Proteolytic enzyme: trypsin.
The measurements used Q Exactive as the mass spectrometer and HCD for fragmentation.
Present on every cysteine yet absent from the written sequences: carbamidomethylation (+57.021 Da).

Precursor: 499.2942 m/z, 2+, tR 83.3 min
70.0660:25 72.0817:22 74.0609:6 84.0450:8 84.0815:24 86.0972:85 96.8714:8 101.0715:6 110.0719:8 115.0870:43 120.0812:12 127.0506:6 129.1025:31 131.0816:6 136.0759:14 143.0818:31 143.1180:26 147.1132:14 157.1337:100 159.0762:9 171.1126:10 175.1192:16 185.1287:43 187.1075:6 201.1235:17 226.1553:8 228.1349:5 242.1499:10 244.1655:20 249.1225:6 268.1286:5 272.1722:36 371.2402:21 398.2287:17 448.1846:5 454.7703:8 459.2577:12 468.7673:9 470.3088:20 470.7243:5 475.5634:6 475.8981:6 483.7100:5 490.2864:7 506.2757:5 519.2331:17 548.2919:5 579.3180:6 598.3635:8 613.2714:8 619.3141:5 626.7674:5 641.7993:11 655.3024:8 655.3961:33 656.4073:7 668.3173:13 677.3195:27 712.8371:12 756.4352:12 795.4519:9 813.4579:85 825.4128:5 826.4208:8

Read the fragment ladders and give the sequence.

The 2+ precursor ion, m/z 499.2942, has neutral mass 996.574 Da.

y ions read from the C-terminal end; the starting point is water plus a proton (19.018):
y1 175.1192: +156.1014 = R
y2 272.1722: +97.0530 = P
y3 371.2402: +99.0680 = V
y4 470.3088: +99.0686 = V
y5 598.3635: +128.0547 = Q
y7 756.4352: +158.0717 = a gap that could be A + S, or G + T
y8 813.4579: +57.0227 = G
Difference between MH+ and the last y ion: 184.12 = a gap that could be A + L/I

b ions read from the N-terminal end; the starting point is a proton (1.007):
b2 185.1287: +184.1214 = a gap that could be A + L/I
b3 242.1499: +57.0212 = G

Combined: <gap 184.1214>G<gap 158.0717>QVVPR. These steps give only the mass of each gap.

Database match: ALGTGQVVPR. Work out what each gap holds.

- AL: calculated 184.121, observed 184.1214
- TG: calculated 158.069, observed 158.0717
Total: 996.572 Da calculated, 996.574 Da from the precursor.

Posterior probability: 0.99
Peak annotations:
m/z 70.0660: P immonium
m/z 72.0817: V immonium
m/z 74.0609: T immonium
m/z 84.0450: Q-NH3 immonium
m/z 86.0972: L/I immonium
m/z 101.0715: Q immonium
m/z 131.0816: GT-CO internal
m/z 143.1180: LG-CO internal
m/z 157.1337: a2
m/z 159.0762: GT internal
m/z 171.1126: LG internal
m/z 175.1192: y1
m/z 185.1287: b2
m/z 228.1349: QV internal
m/z 242.1499: b3
m/z 272.1722: y2
m/z 371.2402: y3
m/z 398.2287: y8-H2O++
m/z 454.7703: y9-H2O++
m/z 470.3088: y4
m/z 490.2864: precursor-H2O++
m/z 598.3635: y5
m/z 756.4352: y7
m/z 795.4519: y8-H2O
m/z 813.4579: y8